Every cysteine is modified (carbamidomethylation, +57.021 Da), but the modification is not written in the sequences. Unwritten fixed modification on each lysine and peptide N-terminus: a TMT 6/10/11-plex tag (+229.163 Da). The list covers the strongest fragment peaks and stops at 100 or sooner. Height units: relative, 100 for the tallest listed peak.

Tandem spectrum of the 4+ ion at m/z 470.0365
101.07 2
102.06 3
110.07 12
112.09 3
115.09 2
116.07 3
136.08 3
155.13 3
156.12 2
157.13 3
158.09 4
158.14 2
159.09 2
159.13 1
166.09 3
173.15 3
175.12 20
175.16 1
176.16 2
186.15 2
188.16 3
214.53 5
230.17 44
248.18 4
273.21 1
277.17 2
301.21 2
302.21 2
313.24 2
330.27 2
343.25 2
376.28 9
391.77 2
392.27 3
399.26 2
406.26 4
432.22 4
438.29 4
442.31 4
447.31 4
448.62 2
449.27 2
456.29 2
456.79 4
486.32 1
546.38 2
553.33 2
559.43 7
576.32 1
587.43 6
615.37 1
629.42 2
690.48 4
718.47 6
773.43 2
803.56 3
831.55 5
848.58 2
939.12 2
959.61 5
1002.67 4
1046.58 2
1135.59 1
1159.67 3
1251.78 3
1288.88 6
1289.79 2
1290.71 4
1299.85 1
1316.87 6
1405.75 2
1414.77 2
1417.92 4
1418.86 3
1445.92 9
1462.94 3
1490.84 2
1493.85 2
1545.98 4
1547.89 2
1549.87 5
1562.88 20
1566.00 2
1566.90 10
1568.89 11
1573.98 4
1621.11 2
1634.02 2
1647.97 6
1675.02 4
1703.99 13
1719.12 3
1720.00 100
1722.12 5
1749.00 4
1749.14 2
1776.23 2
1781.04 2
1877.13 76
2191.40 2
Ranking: {"KMLQKEQER": "99%"}
Modified residues: only the fixed ones
Formula: C73[13C]12H148N19[15N]3O22S
Precursor mass error: -0.2 ppm
Backbone bonds with an ion: 8 of 8
Protein match: Rho guanine nucleotide exchange factor 12 (ARHGEF12, Q9NZN5)
Peak annotations:
1877.13 parent
230.17 intact tag
175.12 y1
1445.92 b6
559.43 a1
718.47 b2
1288.88 a5
1316.87 b5
587.43 b1
959.61 b4
831.55 b3
1290.71 y8
1417.92 a6
432.22 y3
690.48 a2
158.09 y1-NH3
1573.98 b7
1545.98 a7
112.09 imm(R-NH3)
102.06 imm(E)
1159.67 y7
803.56 a3
1046.58 y6
101.07 imm(Q)
1299.85 b5-NH3

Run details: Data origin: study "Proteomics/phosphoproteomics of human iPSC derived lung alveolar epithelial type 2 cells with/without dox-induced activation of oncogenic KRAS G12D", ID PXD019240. The material is from Homo sapiens. Peptides were produced with trypsin as the protease. Instrument for these spectra: Q Exactive HF-X. Fragment m/z values are singly charged equivalents where a charge could be assigned, and as recorded otherwise.